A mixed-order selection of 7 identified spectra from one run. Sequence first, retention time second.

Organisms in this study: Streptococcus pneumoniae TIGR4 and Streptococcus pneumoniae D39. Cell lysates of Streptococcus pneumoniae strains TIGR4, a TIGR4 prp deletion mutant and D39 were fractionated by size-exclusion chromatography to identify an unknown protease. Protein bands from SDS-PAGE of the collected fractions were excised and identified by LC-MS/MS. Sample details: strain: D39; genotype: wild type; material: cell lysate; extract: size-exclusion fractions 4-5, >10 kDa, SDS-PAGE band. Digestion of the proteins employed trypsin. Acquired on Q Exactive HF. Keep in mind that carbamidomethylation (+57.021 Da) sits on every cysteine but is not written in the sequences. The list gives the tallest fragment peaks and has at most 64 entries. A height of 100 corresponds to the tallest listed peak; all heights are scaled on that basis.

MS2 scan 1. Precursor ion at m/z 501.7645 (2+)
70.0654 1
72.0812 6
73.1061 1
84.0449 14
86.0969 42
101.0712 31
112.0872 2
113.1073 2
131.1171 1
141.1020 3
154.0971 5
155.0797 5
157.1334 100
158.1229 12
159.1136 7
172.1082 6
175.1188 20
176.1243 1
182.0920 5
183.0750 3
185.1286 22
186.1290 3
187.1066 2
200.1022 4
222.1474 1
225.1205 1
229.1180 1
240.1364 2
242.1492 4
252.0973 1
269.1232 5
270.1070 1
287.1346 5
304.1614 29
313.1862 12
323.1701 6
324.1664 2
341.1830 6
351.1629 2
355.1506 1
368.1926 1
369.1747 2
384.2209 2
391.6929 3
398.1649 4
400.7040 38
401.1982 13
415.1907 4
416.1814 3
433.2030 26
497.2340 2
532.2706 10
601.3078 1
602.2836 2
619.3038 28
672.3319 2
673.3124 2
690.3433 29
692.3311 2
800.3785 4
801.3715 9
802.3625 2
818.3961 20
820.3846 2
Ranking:
1. AIQASVEER [0.99]
Ion assignments: imm(V) = 72.08, imm(E-H2O) = 84.04, imm(L/I) = 86.10, imm(Q) = 101.07, imm(R-NH3) = 112.09, a2 = 157.13, internal SV-CO = 159.11, internal QA-CO = 172.11, y1 = 175.12, y1 13C = 176.12, b2 = 185.13, internal SV = 187.11, internal QA = 200.10, internal VE = 229.12, internal IQ = 242.15, y2-NH3 = 287.13, y2 = 304.16, b3 = 313.19, b4 = 384.22, y3-H2O = 415.19, y3-NH3 = 416.18, y3 = 433.20, y4 = 532.27, y5-NH3 = 602.28, y5 = 619.30, y6-H2O = 672.33, y6-NH3 = 673.31, y6 = 690.34, y7-NH3 = 801.37, y7 = 818.40
Retention time: 39.6 min

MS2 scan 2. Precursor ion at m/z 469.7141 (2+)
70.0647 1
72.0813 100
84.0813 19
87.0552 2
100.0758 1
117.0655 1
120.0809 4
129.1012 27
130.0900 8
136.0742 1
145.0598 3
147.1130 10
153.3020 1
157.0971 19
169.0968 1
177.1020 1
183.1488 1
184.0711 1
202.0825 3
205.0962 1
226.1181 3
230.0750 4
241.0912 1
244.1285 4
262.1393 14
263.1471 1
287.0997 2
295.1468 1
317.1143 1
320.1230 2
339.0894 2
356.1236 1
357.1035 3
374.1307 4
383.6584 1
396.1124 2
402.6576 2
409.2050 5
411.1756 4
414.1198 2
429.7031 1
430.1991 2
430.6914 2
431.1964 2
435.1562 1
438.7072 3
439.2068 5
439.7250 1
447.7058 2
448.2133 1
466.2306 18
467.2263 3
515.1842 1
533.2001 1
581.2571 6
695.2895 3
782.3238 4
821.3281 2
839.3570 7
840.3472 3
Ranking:
1. VGSNDGFDK [0.99]
Ion assignments: imm(V) = 72.08, imm(K-NH3) = 84.08, imm(N) = 87.06, internal GS-CO = 117.07, imm(F) = 120.08, a2 = 129.10, internal GS = 145.06, y1 = 147.11, b2 = 157.10, internal GF-CO = 177.10, internal SN-H2O = 184.07, internal SN = 202.08, internal GF = 205.10, b3-H2O = 226.12, internal ND = 230.08, b3 = 244.13, y2 = 262.14, internal NDG = 287.10, internal DGF = 320.12, internal GSND = 374.13, y3 = 409.21, y8-H2O++ = 411.18, y4-H2O = 448.21, y4 = 466.23, y5 = 581.26, y6 = 695.29, y7 = 782.32, y8-H2O = 821.33, y8 = 839.36
Retention time: 20.8 min

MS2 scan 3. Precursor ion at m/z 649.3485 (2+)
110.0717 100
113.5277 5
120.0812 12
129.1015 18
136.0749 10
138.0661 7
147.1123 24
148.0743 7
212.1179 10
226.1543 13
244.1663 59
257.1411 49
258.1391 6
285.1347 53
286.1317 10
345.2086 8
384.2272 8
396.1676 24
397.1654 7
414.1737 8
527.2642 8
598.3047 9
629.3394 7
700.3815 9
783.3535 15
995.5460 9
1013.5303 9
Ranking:
1. HFELAANIGTPK [0.99]
Ion assignments: imm(H) = 110.07, imm(F) = 120.08, y1-H2O = 129.10, y1 = 147.11, y2-H2O = 226.15, y2 = 244.17, a2 = 257.14, b2 = 285.13, y3 = 345.21, y4-H2O = 384.23, b3-H2O = 396.17, b3 = 414.17, b4 = 527.26, b5 = 598.30, y10-H2O = 995.55
Retention time: 59.1 min

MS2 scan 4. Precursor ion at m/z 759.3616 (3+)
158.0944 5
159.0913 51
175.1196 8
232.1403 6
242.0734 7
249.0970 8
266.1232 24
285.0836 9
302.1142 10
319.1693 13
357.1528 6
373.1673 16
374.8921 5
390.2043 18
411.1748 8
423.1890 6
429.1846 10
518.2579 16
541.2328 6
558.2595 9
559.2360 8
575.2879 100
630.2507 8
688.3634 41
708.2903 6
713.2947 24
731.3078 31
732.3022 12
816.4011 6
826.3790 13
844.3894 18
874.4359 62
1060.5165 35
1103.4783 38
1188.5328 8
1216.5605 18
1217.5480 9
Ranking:
1. HQYSNTIGSDLWDALGQASGR [0.99]
Ion assignments: y1-NH3 = 158.09, imm(W) = 159.09, y1 = 175.12, y2 = 232.14, b2-NH3 = 249.10, b2 = 266.12, internal WD = 302.11, y3 = 319.17, b6-H2O++ = 357.15, internal IGSD = 373.17, y4 = 390.20, b3-H2O = 411.17, b3 = 429.18, y5 = 518.26, y6-NH3 = 558.26, y6 = 575.29, b5 = 630.25, y7 = 688.36, b6-H2O = 713.29, b6 = 731.31, a7 = 816.40, b7-H2O = 826.38, b7 = 844.39, y9 = 874.44, y10 = 1060.52, b10 = 1103.48, b11 = 1216.56
Retention time: 81.8 min

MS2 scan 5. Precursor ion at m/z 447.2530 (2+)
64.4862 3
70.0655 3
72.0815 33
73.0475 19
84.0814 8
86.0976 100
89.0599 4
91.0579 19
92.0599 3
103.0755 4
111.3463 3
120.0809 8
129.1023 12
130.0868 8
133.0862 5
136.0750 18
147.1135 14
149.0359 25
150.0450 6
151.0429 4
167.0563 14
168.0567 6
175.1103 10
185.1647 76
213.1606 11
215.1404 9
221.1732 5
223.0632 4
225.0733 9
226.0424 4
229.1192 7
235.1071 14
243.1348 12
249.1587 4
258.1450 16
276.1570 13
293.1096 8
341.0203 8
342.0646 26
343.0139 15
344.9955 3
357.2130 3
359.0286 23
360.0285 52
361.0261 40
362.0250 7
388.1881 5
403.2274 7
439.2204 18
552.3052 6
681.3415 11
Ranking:
1. LVELYEK [0.98]
Ion assignments: imm(V) = 72.08, imm(K-NH3) = 84.08, imm(L/I) = 86.10, y1-H2O = 129.10, y1-NH3 = 130.09, imm(Y) = 136.08, y1 = 147.11, a2 = 185.16, b2 = 213.16, internal EL-CO = 215.14, internal VE = 229.12, internal EL = 243.13, y2-H2O = 258.15, y2 = 276.16, y3 = 439.22, y4 = 552.31, y5 = 681.34
Retention time: 47.5 min

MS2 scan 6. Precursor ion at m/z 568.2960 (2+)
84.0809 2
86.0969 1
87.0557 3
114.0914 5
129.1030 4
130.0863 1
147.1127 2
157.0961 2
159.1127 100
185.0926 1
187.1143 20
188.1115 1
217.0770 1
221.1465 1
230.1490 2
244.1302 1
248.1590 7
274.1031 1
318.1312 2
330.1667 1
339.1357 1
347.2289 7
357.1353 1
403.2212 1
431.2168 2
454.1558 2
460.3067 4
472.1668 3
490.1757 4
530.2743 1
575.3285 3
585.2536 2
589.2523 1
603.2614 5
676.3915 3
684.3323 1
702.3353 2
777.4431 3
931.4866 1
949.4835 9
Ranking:
1. SVGDTTDIVTK [0.99]
Ion assignments: imm(K-NH3) = 84.08, imm(L/I) = 86.10, y1-H2O = 129.10, y1-NH3 = 130.09, y1 = 147.11, internal VG = 157.10, a2 = 159.11, y2-H2O = 230.15, b3 = 244.13, y2 = 248.16, internal GDT = 274.10, internal DTT = 318.13, internal TDI = 330.17, y3 = 347.23, internal TTDI = 431.22, y4 = 460.31, y5 = 575.33, y6 = 676.39, y7 = 777.44, y9-H2O = 931.49, y9 = 949.48
Retention time: 40.8 min

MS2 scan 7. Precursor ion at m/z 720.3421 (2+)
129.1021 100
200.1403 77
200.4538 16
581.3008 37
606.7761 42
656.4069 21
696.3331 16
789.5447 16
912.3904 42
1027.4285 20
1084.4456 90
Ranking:
1. NLKGDTDDTAFSR [0.99]
Ion assignments: a2 = 200.14, y5 = 581.30, y11++ = 606.78, y6 = 696.33, y8 = 912.39, y9 = 1027.43, y10 = 1084.45
Retention time: 41.2 min